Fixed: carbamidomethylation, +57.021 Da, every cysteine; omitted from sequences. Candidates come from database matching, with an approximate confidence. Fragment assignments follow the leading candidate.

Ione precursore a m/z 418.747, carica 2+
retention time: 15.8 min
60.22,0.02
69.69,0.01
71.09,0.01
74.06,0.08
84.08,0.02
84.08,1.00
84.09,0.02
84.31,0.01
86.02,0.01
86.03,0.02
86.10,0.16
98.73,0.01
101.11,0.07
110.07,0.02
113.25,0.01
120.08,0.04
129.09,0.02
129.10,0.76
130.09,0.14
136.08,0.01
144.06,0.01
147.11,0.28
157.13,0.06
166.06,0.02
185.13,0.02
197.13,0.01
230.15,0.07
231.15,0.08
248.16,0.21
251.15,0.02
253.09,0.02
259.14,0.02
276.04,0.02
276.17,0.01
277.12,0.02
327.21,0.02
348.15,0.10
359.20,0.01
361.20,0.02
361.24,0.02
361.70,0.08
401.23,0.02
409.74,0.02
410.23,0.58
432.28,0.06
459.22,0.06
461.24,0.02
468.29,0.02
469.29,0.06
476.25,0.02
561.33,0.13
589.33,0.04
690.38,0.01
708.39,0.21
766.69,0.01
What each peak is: 147.11 y1 +K, 248.16 y2 +T, 361.24 y3 +I, 432.28 y4 +A, 561.33 y5 +E, 708.39 y6 +F, 276.17 b2 +KF, 476.25 b4 +EA, 589.33 b5 +I, 690.38 b6 +T, 129.10 y1-H2O, 130.09 y1-NH3, 230.15 y2-H2O, 259.14 b2-NH3, 459.22 b4-NH3, 101.11 a1, 409.74 p-H2O^2+, 410.23 p-NH3^2+, 157.13 internal-AI-CO, 185.13 internal-AI, 277.12 internal-FE, 348.15 internal-FEA, 461.24 internal-FEAI, 74.06 immonium T, 84.08 immonium K-NH3, 86.10 immonium L/I, 120.08 immonium F
Assignment: KFEAITK - high
Modified residues: none
Molecular formula: C39H65N9O11

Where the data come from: The sample originates from Psylliodes chrysocephalus. Sample details: material: whole body, adult females (pool of 4). The enzyme used for digestion was trypsin. MS instrument: Q Exactive | fragmentation: HCD.